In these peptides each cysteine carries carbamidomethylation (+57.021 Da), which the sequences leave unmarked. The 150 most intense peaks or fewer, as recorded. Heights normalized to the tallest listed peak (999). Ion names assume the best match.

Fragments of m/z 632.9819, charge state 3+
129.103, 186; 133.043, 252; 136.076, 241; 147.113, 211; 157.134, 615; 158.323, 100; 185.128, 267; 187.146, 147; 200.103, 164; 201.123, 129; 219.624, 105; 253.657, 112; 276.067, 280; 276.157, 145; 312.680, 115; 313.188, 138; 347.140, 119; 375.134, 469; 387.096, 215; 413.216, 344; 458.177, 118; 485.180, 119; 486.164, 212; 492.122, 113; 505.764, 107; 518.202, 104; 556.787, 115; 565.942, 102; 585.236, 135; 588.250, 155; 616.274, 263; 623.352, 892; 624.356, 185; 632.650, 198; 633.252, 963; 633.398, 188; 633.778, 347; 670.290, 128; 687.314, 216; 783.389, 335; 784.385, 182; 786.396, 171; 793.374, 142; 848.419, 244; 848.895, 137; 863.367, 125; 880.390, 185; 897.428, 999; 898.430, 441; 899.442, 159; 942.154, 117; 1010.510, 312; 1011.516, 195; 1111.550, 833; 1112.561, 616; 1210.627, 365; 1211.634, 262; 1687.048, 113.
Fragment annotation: 129.103: y1-H2O | 133.043: imm(C(cam)) | 147.113: y1 | 157.134: a2 | 185.128: b2 | 200.103: int AQ | 201.123: int VT | 276.067: int CD | 276.157: y2 | 313.188: b3 | 375.134: int CDV | 413.216: y3 | 505.764: y8++ | 588.250: b5 | 623.352: y5 | 624.356: y5 isotope | 670.290: b6-NH3 | 687.314: b6 | 783.389: y6 | 784.385: y6 isotope | 880.390: y7-NH3 | 897.428: y7 | 898.430: y7 isotope | 1010.510: y8 | 1011.516: y8 isotope | 1111.550: y9 | 1112.561: y9 isotope | 1210.627: y10 | 1211.634: y10 isotope
Sequence: LAQCDVVTINCPLHEK [very high]
Error: +0.3 ppm
Share of listed intensity explained: 64%
Protein match: Formate dehydrogenase (AO090701000046, Q2U9F8)
Protein positions: 215-230
Protein's organism: Aspergillus oryzae

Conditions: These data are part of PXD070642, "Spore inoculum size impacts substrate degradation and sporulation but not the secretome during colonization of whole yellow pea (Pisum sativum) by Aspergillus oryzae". Species in the dataset: Lathyrus oleraceus and Aspergillus oryzae RIB40. Sample details: material: aqueous extract of colonized pea; time: 7 days; medium: whole yellow pea (solid-state fermentation). Cleavage enzyme: trypsin. Acquisition instrument: Orbitrap Exploris 480.